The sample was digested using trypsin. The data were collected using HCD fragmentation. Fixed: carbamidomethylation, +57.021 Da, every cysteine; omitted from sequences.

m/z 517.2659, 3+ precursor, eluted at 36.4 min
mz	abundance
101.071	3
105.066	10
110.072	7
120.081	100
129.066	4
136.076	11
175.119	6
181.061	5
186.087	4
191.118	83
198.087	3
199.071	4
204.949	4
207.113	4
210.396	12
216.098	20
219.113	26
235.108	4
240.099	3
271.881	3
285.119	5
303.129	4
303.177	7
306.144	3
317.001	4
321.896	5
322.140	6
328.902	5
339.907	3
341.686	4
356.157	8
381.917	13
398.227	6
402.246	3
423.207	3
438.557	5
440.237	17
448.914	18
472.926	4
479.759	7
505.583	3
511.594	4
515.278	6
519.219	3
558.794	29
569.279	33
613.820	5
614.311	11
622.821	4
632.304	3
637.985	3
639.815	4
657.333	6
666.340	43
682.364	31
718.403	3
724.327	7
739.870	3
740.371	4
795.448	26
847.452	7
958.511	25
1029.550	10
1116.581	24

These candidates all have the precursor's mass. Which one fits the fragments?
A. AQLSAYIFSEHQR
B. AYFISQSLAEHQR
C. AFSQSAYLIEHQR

Option C. Compare the matched b and y ions: 5 for A, 6 for B and 19 for C.

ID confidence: 99%
Ions assigned:
120.08 immonium F
191.12 a2
666.34 y11^2
569.28 y4
682.36 y5
558.79 y9^2
795.45 y6
219.11 b2
958.51 y7
1116.58 y9
216.10 int. SQ
440.24 y3
614.31 y10-17^2
136.08 immonium Y
1029.55 y8
303.18 y2
479.76 y7^2
110.07 immonium H
515.28 y8^2
175.12 y1
398.23 y6^2
322.14 int. SAY
657.33 y11-18^2
285.12 int. SQS-18
613.82 y10-18^2
303.13 int. SQS
235.11 int. FS
622.82 y10^2
740.37 y12^2 M+1
207.11 int. FS-28
341.69 y5^2
739.87 y12^2
306.14 b3
198.09 int. SQ-18
423.21 y3-17
101.07 immonium Q